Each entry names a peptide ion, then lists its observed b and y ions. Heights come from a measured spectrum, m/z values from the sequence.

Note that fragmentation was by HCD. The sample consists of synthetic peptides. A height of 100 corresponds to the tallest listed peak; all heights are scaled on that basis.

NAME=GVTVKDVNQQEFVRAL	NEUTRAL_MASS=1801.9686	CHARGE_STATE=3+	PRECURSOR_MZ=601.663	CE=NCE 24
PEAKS
"734.420","100" <y6>
"605.377","86" <y5>
"823.947","72" <y14++>
"471.256","48" <b9++>
"862.478","41" <y7>
"157.097","37" <b2>
"458.309","34" <y4>
"132.102","31" <y1>
"813.446","30" <b8>
"359.240","29" <y3>
"723.889","23" <y12++>
"258.145","20" <b3>
"836.444","20" <b15++>
"699.404","17" <b7>
"535.285","16" <b10++>
"599.807","16" <b11++>
"773.423","15" <y13++>
"941.505","14" <b9>
"203.139","8" <y2>
"357.213","8" <b4>
"722.875","7" <b13++>
"800.926","7" <b14++>
"303.192","6" <y5++>
"495.772","5" <y8++>
"431.743","3" <y7++>
END

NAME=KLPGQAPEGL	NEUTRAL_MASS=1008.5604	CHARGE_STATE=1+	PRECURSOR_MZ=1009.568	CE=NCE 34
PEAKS
"415.219","100" <y4>
"768.389","96" <y8>
"486.256","28" <y5>
"595.356","21" <b6>
"881.473","8" <y9>
"524.319","4" <b5>
"821.452","4" <b8>
"242.186","3" <b2>
"318.166","3" <y3>
"614.314","2" <y6>
"671.336","2" <y7>
"339.239","1" <b3>
"878.473","1" <b9>
END

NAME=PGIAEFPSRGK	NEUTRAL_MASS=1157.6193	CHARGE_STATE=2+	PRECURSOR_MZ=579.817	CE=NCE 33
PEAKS
"155.081","100" <b2>
"544.320","53" <y5>
"268.166","35" <b3>
"339.203","13" <b4>
"147.113","10" <y1>
"468.245","6" <b5>
"346.198","3" <y6++>
"446.238","3" <y8++>
"447.267","3" <y4>
"360.235","2" <y3>
"204.134","1" <y2>
END

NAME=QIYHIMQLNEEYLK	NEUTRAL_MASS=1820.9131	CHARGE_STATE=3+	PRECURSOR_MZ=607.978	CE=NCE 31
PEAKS
"795.388","100" <y6>
"908.472","62" <y7>
"147.113","38" <y1>
"681.345","33" <y5>
"786.397","33" <b6>
"260.197","27" <y2>
"423.260","27" <y3>
"552.303","27" <y4>
"1036.531","26" <y8>
"1167.571","23" <y9>
"542.272","18" <b4>
"655.356","18" <b5>
"790.893","11" <y12++>
"914.455","11" <b7>
"709.361","10" <y11++>
"457.731","9" <b7++>
"242.150","8" <b2>
"393.702","5" <b6++>
"1280.656","5" <y10>
"328.182","3" <b5++>
END

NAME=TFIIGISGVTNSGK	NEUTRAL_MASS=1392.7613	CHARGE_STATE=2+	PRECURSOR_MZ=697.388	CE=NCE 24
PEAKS
"919.484","100" <y10>
"249.123","87" <b2>
"362.207","87" <b3>
"749.379","63" <y8>
"1032.568","54" <y11>
"662.347","33" <y7>
"532.313","21" <b5>
"862.463","19" <y9>
"475.292","16" <b4>
"1145.652","15" <y12>
"573.330","13" <y12++>
"506.257","12" <y5>
"645.397","10" <b6>
"516.788","7" <y11++>
"405.209","5" <y4>
"605.325","5" <y6>
"732.429","4" <b7>
"291.166","3" <y3>
"204.134","2" <y2>
"888.519","2" <b9>
END

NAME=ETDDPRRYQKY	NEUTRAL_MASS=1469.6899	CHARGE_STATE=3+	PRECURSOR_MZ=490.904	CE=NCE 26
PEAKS
"505.780","100" <y7++>
"645.315","14" <b10++>
"620.807","7" <y9++>
"671.331","7" <y10++>
"182.081","5" <y1>
"461.151","4" <b4>
"231.098","2" <b2>
"563.294","2" <y8++>
"581.268","2" <b9++>
END

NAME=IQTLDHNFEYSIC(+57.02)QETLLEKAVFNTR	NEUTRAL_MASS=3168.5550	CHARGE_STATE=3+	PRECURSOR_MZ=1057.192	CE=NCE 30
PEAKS
"1077.605","100" <y9>
"964.521","95" <y8>
"707.383","90" <y6>
"835.478","81" <y7>
"537.278","43" <y4>
"636.346","43" <y5>
"1291.737","43" <y11>
"242.150","38" <b2>
"708.367","38" <b6>
"1098.521","33" <b9>
"1231.605","33" <y20++>
"175.119","29" <y1>
"343.198","29" <b3>
"1036.528","29" <y17++>
"1190.689","29" <y10>
"1348.617","29" <b11>
"710.893","14" <y12++>
"822.410","14" <b7>
"1261.585","14" <b10>
"1420.779","14" <y12>
"1461.701","14" <b12>
"390.210","10" <y3>
"418.243","10" <y7++>
"539.306","10" <y9++>
"549.764","10" <b9++>
"854.938","10" <y14++>
"954.996","10" <y16++>
"969.479","10" <b8>
"1101.049","10" <y18++>
"1232.097","10" <b20++>
"1267.615","10" <b21++>
"1300.134","10" <y21++>
"1464.714","10" <y24++>
END

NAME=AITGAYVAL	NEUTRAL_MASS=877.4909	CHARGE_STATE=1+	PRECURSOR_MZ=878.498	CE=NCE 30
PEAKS
"414.235","100" <b5>
"577.298","85" <b6>
"676.366","32" <b7>
"343.198","24" <b4>
"185.128","18" <b2>
"286.176","16" <b3>
"203.139","14" <y2>
"747.404","10" <b8>
"465.271","8" <y4>
END